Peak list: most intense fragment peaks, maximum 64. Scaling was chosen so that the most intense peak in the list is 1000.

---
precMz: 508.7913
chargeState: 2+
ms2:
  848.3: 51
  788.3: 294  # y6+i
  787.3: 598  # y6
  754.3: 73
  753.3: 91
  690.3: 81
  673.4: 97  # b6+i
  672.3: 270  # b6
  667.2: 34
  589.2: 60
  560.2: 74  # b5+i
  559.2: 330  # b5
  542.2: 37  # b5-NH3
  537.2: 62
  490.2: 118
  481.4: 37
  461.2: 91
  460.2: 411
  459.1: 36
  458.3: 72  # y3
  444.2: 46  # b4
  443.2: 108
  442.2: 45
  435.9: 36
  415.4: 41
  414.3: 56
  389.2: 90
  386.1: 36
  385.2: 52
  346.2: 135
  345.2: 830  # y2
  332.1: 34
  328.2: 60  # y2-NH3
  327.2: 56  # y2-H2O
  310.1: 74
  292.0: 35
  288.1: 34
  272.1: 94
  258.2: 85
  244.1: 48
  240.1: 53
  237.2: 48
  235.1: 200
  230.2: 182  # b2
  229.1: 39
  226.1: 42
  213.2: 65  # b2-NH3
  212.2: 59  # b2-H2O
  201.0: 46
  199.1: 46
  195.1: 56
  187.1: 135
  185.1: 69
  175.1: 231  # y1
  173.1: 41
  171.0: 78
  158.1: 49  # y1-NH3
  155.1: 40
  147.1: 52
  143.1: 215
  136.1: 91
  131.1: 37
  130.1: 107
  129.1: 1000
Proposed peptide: KTVDDLK[Acetyl]R - 99%
Modified residues: acetylation on K7
Theoretical neutral mass: 1015.5662 Da
Share of listed intensity explained: 42%
Source protein: Coiled-coil domain-containing protein 178 (Ccdc178, Q8CDV0)
Location: 390-397
Observed mass: 1015.568 Da

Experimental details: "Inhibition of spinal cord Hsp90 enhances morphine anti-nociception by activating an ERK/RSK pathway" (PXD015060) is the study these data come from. The analysed material came from Mus musculus. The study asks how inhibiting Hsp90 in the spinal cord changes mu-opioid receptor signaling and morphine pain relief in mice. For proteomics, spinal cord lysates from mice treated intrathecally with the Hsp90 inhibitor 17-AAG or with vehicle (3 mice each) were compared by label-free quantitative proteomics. The peptides were measured on Orbitrap Fusion Lumos. Fragments were measured at unit resolution, so match them within 0.5 m/z.